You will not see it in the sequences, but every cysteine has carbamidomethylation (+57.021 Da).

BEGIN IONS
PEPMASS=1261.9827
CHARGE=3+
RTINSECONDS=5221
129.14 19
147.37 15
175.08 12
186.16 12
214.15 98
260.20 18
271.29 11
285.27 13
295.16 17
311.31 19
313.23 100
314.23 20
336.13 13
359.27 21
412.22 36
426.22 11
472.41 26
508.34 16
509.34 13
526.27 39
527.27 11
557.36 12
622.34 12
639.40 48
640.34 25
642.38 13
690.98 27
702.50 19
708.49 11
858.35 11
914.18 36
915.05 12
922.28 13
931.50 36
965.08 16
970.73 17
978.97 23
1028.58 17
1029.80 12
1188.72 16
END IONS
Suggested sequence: [+42.0106]-GNVVNLSLGFSHPVDHQLPAGITAECPTQTEIVLK
Probability: 0.40
Close rivals: none in contention
Measured neutral mass: 3782.926 Da
Assignments:
| m/z | ion |
|---|---|
| 129.14 | y1-H2O |
| 186.16 | a2 |
| 214.15 | b2 |
| 260.20 | y2 |
| 285.27 | a3 |
| 295.16 | b3-H2O |
| 313.23 | b3 |
| 359.27 | y3 |
| 412.22 | b4 |
| 472.41 | y4 |
| 508.34 | b5-H2O |
| 526.27 | b5 |
| 527.27 | b5 M+1 |
| 622.34 | b6-NH3 |
| 639.40 | b6 |
| 640.34 | b6 M+1 |
| 702.50 | y6 |
| 708.49 | b7-H2O |
| 931.50 | y8 |
| 978.97 | b18++ |
| 1028.58 | y9 |
| 1188.72 | y10 |

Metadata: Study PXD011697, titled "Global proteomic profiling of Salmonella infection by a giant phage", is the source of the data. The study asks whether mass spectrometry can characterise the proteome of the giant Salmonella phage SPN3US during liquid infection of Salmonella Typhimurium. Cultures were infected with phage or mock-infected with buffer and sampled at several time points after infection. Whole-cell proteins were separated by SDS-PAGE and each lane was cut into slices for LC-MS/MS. Sample conditions: organism: Salmonella enterica serovar Typhimurium; material: cells; medium: M9CA medium with glucose. For digestion, trypsin was used. The mass spectrometer used for acquisition was Orbitrap Fusion Lumos. Expect fragment mass errors of up to 0.5 m/z.